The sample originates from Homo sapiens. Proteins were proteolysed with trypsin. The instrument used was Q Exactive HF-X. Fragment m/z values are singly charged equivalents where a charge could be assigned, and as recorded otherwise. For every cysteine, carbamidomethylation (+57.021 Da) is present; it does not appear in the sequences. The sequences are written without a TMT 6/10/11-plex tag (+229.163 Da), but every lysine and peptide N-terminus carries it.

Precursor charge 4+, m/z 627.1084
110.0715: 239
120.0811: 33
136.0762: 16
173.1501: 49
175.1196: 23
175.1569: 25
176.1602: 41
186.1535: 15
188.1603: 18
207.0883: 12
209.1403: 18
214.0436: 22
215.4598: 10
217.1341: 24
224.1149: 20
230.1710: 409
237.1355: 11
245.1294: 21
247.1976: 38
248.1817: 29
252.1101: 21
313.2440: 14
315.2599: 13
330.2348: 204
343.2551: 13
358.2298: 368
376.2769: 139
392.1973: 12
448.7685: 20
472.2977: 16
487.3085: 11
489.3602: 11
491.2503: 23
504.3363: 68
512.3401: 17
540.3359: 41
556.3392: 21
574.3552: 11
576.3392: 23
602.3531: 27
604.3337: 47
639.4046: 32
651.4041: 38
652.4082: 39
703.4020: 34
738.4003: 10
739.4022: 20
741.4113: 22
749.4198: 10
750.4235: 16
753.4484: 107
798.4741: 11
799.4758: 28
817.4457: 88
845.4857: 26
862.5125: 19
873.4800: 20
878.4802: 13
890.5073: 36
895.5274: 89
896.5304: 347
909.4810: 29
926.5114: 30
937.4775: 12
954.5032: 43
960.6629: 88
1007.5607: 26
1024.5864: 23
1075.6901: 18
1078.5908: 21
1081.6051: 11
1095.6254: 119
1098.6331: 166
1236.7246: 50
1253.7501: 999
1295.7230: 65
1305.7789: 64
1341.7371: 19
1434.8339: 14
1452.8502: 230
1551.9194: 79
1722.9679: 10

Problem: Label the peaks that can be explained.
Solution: 376.2769 y1 +K; 960.6629 y4 +NLK; 1075.6901 y5 +D; 1305.7789 y7 +TE; 1452.8502 y8 +F; 1551.9194 y9 +V; 491.2503 b3 +GM[Oxidation]G; 604.3337 b4 +L; 703.4020 b5 +V; 817.4457 b6 +N; 954.5032 b7 +H; 1434.8339 y8-H2O; 540.3359 b4-CH4SO; 639.4046 b5-CH4SO; 753.4484 b6-CH4SO; 890.5073 b7-CH4SO; 937.4775 b7-NH3; 576.3392 a4; 926.5114 a7; 110.0715 imm. H; 120.0811 imm. F; 230.1710 tag ion

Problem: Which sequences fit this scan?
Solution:
1. GM[Oxidation]GLVNHVFTEDNLKK: near certain

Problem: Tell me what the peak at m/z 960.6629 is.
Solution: m/z 960.6629 = y4; the last 4 residues (NLKK), charge 1+.

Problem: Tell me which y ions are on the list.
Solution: y1, y4, y5, y7, y8 and y9.